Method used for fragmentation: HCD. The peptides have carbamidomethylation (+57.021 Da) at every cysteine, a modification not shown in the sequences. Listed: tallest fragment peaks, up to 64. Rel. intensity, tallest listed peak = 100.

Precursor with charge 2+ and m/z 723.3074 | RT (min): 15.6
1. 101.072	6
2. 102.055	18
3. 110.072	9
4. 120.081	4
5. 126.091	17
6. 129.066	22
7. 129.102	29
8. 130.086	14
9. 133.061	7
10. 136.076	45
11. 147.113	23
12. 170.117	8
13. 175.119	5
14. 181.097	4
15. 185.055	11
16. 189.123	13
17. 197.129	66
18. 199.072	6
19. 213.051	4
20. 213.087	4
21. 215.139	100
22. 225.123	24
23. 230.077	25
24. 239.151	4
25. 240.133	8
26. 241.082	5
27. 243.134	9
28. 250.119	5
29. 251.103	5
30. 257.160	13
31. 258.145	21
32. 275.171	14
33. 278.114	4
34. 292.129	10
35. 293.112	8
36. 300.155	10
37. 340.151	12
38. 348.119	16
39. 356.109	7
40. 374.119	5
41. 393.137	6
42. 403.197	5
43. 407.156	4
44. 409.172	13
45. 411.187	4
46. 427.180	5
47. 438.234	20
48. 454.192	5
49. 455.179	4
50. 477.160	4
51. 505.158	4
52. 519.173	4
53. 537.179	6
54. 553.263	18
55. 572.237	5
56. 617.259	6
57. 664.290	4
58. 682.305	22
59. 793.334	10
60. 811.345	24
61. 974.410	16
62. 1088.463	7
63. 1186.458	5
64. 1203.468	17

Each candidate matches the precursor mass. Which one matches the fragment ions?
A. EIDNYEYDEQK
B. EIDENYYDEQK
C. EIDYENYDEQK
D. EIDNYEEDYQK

D, which is EIDNYEEDYQK. Per candidate, the matched b and y ions number 8 for A, 6 for B, 6 for C and 10 for D.

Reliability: high, 99%
Assignments: 147.113 = y1 | 275.171 = y2 | 438.234 = y3 | 553.263 = y4 | 682.305 = y5 | 811.345 = y6 | 974.410 = y7 | 1088.463 = y8 | 1203.468 = y9 | 243.134 = b2 | 129.102 = y1-H2O | 130.086 = y1-NH3 | 257.160 = y2-H2O | 258.145 = y2-NH3 | 664.290 = y5-H2O | 793.334 = y6-H2O | 1186.458 = y9-NH3 | 225.123 = b2-H2O | 340.151 = b3-H2O | 454.192 = b4-H2O | 455.179 = b4-NH3 | 617.259 = b5-H2O | 102.055 = a1 | 215.139 = a2 | 230.077 = DN internal | 250.119 = NY-CO internal | 278.114 = NY internal | 292.129 = YQ internal | 293.112 = YE internal | 356.109 = EED-H2O internal | 374.119 = EED internal | 393.137 = DNY internal | 407.156 = NYE internal | 537.179 = YEED internal | 101.072 = immonium Q | 136.076 = immonium Y